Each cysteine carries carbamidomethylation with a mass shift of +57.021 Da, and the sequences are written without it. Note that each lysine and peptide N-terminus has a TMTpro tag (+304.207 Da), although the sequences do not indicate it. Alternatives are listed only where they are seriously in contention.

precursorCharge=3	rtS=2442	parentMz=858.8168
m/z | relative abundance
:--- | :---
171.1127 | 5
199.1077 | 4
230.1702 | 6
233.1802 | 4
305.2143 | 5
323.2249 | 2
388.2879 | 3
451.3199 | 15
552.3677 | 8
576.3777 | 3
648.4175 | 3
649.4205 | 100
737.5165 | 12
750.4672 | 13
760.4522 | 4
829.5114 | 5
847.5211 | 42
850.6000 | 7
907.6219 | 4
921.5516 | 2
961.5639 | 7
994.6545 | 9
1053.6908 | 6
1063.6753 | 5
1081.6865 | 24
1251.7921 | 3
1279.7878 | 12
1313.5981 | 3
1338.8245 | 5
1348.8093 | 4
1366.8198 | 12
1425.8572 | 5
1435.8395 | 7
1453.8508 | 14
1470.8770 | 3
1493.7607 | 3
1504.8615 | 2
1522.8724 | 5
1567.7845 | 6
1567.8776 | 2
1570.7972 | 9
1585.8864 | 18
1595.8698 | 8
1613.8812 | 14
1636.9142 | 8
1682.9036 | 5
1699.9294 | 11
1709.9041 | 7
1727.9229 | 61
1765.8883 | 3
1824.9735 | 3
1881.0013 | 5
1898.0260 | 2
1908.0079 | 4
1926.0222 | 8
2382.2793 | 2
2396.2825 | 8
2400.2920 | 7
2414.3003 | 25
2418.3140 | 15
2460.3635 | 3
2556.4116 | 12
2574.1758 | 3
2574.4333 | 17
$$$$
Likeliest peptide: KLGSSPTSSCNPTPTK, near certain
Mods: only the fixed ones; Formula: C92[13C]21H191N23[15N]6O35S; Precursor error: -0.7 ppm; Intensity explained: 76%; Bond coverage: 14 of 15; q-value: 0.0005; Organism: Rattus norvegicus; Neutral mass: 2573.429 Da
Fragment matches: y_1 (451.3199), y_2 (552.3677), y_3 (649.4205), y_4 (750.4672), y_5 (847.5211), y_6 (961.5639), y_11 (1493.7607), b_1 (737.5165), b_2 (850.6000), b_3 (907.6219), b_4 (994.6545), b_5 (1081.6865), b_7 (1279.7878), b_8 (1366.8198), b_9 (1453.8508), b_10 (1613.8812), b_11 (1727.9229), b_12 (1824.9735), b_13 (1926.0222), y_5-H2O (829.5114), b_5-H2O (1063.6753), b_8-H2O (1348.8093), b_9-H2O (1435.8395), b_10-H2O (1595.8698), b_11-H2O (1709.9041), b_13-H2O (1908.0079), a_5 (1053.6908), a_7 (1251.7921), a_8 (1338.8245), a_9 (1425.8572), a_10 (1585.8864), a_11 (1699.9294), a_13 (1898.0260), p (2574.4333), internal LG (171.1127), internal PT (199.1077), tag ion (305.2143)

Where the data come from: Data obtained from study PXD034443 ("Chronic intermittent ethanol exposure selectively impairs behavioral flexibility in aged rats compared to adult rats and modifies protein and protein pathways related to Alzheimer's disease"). Sample organism: Rattus norvegicus. Experimental condition: material: hippocampus; time: aged (70 weeks old at start); tmt mix: ethanol gavage and water gavage rats; fraction: 5. The proteins underwent trypsin digestion. Tandem mass spectra were obtained on Q Exactive HF.